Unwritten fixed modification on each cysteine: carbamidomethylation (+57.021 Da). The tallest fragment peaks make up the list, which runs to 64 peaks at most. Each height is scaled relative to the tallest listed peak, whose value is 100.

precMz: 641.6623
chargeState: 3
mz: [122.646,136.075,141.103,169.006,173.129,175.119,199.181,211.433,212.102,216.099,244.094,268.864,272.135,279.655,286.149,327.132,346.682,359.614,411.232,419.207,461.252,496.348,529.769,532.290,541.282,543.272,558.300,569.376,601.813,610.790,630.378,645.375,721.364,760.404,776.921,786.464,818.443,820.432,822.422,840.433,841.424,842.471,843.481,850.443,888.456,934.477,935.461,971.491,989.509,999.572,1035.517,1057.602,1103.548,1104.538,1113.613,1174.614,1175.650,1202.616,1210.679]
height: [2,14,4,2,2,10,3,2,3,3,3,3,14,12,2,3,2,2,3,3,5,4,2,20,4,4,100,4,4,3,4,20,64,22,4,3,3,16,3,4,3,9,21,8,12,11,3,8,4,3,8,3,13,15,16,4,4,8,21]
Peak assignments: {"imm(Y)": 136.075, "y1": 175.119, "internal TN": 216.099, "internal DQ": 244.094, "b2": 272.135, "y5^2": 279.655, "y2-NH3": 286.149, "b3": 419.207, "y4": 461.252, "b4": 532.290, "y5-NH3": 541.282, "b9-H2O^2": 543.272, "y5": 558.300, "b10^2": 601.813, "b5": 645.375, "y6": 721.364, "b6": 760.404, "y7": 820.432, "b7": 888.456, "y8": 934.477, "b8-H2O": 971.491, "b8": 989.509, "y9": 1035.517, "b9": 1103.548, "b10": 1202.616}
Top candidate: RN(deam)FILDQTNVYPSAQR - 0.99
PTMs: deamidation on N2 | Formula: C84H131N25O27 | Calculated monoisotopic mass: 1921.9646 Da | Matched intensity: 68% | Bond coverage: 12 of 15 | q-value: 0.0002

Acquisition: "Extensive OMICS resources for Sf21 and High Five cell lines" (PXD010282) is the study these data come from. The study covers Spodoptera frugiperda and Trichoplusia ni. The sample: strain: High Five; material: cells; extract: tryptic peptides, high pH reversed-phase prefractionated; method: MaxQuant Andromeda peak list, HCD FTMS. Digestion: trypsin. These are deconvoluted peaks, so an ion of higher charge, the precursor included, can appear at its 1+ m/z.